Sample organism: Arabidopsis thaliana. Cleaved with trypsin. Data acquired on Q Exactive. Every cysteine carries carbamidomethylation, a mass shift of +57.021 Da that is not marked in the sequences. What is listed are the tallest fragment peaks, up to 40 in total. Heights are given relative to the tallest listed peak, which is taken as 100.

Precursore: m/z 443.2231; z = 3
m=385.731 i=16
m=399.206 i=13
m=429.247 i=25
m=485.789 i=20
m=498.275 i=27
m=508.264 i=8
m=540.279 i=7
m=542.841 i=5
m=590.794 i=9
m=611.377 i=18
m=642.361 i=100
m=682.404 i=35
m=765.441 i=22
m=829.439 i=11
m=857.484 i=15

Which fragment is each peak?
mz,ion
399.206,y3
498.275,y4
540.279,y9^2
590.794,y10^2
682.404,y6
765.441,y7-64
829.439,y7

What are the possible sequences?
FTSYM[Oxidation]ALVHSR (0.99)

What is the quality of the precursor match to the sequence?
The computed m/z is 443.2203; the error is therefore +6.3 ppm.

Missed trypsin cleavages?
None were missed.